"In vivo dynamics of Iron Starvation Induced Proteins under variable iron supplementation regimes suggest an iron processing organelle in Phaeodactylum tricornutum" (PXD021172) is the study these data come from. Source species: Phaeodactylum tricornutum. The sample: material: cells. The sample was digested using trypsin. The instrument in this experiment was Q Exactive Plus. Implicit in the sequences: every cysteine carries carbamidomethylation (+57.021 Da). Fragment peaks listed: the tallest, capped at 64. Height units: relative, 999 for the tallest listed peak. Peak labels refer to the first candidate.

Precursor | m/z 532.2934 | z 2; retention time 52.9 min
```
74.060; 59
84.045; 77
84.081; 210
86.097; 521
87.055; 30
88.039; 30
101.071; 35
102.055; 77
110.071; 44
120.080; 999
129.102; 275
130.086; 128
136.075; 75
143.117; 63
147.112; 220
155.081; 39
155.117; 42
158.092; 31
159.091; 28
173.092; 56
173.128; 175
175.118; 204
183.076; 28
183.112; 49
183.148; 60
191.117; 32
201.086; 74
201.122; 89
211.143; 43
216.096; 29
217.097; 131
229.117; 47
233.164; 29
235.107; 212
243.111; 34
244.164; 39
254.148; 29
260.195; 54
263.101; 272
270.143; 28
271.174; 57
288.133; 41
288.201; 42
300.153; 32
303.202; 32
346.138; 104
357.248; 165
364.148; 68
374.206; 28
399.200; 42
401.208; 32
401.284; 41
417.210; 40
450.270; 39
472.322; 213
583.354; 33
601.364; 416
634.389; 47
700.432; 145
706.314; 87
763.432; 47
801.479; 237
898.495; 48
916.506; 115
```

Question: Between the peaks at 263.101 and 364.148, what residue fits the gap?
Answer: Delta = 101.047; match: threonine (T) (residue mass 101.048).

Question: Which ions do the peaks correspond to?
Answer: 120.080 imm F, 86.097 imm L/I, 601.364 y5, 263.101 b2, 801.479 y7, 472.322 y4, 235.107 a2, 175.118 y1, 173.128 int TV-CO, 700.432 y6, 916.506 y8, 346.138 b3-H2O, 201.122 int TV, 102.055 imm E, 84.045 imm E-H2O, 201.086 int EA, 364.148 b3, 74.060 imm T, 271.174 y2-NH3, 173.092 int EA-CO, 183.112 int TV-H2O, 898.495 y8-H2O, 229.117 int VE, 288.201 y2, 401.284 y3, 583.354 y5-H2O, 300.153 int VEA, 158.092 y1-NH3, 88.039 imm D, 183.076 int EA-H2O

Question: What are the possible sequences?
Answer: FDTVEAILR
ID confidence: secure

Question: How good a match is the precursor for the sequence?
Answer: Theory gives m/z 532.2928; the error is then +1.2 ppm.

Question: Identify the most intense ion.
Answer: m/z 120.080: imm F, the immonium ion of phenylalanine.